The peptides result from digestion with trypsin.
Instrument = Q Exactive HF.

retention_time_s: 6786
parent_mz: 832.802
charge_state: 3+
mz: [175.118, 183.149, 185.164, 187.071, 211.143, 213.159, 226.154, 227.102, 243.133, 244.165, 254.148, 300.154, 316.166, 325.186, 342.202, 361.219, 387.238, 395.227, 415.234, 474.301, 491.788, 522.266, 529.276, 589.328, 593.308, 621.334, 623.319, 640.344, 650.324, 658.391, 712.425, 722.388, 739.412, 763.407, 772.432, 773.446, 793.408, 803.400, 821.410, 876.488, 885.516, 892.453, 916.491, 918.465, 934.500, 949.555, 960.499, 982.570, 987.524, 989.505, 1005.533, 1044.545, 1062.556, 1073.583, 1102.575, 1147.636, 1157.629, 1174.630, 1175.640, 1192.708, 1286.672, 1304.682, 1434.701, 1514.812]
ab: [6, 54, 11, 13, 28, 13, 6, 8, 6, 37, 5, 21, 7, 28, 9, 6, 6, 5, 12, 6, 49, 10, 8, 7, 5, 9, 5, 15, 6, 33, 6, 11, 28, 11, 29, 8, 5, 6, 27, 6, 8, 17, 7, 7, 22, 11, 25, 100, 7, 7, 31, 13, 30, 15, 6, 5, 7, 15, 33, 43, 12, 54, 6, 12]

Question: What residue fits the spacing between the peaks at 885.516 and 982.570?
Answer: That is a gap of 97.054, so it matches proline (P) (residue mass 97.053).

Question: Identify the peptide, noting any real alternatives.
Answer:
1. EGIIAAEHIAGLEPLPLNPAFVPK (confidence 0.99)

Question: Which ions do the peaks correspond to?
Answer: internal PL-CO at 183.149, b2 at 187.071, internal PL at 211.143, y2-H2O at 226.154, internal EP at 227.102, internal LE at 243.133, y2 at 244.165, b3 at 300.154, internal PAF at 316.166, internal PLN at 325.186, b4-H2O at 395.227, internal PAFV at 415.234, y9++ at 491.788, internal PLNPAF at 640.344, y6 at 658.391, y7 at 772.432, b8-H2O at 803.400, b8 at 821.410, y8 at 885.516, b9-H2O at 916.491, b9 at 934.500, y9 at 982.570, b10-H2O at 987.524, b10 at 1005.533, b11-H2O at 1044.545, b11 at 1062.556, b12-H2O at 1157.629, b12 at 1175.640, y11 at 1192.708, b13-H2O at 1286.672, b13 at 1304.682, b15 at 1514.812

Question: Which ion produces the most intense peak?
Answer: m/z 982.570 = y9; the last 9 residues (PLNPAFVPK), charge 1+.

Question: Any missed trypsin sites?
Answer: None were missed.

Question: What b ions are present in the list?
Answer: b2, b3, b8, b9, b10, b11, b12, b13 and b15.